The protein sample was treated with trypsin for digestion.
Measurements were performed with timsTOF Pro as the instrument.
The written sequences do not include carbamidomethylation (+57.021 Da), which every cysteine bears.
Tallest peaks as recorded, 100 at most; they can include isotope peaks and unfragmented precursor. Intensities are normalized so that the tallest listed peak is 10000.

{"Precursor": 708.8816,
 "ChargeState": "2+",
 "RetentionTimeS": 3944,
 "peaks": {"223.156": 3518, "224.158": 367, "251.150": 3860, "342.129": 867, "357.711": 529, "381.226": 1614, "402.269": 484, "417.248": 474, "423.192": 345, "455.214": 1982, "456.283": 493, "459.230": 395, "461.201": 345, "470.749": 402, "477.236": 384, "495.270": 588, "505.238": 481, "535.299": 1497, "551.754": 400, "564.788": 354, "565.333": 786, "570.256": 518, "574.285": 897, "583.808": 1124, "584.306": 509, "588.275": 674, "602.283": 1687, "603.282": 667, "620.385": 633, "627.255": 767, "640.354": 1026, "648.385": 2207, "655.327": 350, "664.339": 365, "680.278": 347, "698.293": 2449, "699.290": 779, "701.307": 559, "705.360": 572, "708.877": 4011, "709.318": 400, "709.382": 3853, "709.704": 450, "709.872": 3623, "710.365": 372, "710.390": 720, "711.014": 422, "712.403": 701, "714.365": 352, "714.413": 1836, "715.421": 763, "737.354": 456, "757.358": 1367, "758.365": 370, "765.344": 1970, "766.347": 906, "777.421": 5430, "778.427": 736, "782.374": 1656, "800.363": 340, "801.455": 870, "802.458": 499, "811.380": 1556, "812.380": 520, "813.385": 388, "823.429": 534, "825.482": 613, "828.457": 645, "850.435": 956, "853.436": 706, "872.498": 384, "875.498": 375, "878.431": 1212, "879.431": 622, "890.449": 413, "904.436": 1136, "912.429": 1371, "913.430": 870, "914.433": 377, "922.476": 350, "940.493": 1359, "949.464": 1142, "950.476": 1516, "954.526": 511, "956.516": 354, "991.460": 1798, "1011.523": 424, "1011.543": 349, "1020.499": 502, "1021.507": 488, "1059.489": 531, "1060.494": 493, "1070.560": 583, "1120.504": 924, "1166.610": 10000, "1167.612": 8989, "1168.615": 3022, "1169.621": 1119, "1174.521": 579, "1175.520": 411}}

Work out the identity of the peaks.
223.156,a2
224.158,a2 isotope
251.150,b2
342.129,internal PDE
402.269,y4
455.214,internal IPDE
564.788,b9²⁺
565.333,y5
583.808,y10²⁺
584.306,y10²⁺ isotope
602.283,internal PDELF
603.282,internal PDELF isotope
640.354,y11²⁺
705.360,b6
708.877,precursor²⁺
709.382,precursor²⁺ isotope
712.403,y6
765.344,internal PDELFY
766.347,internal PDELFY isotope
825.482,y7
954.526,y8
1166.610,y10
1167.612,y10 isotope
1168.615,y10 2nd isotope
1169.621,y10 3rd isotope

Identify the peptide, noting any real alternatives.
HIPDELFYLAAK, confident, 99%

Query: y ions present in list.
y4, y5, y6, y7, y8, y10 and y11.

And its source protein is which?
Malic enzyme (XAT740_LOCUS18627, A0A814PGU1, Adineta ricciae), residues 504 to 515 (other genes whose proteins hold it: 8).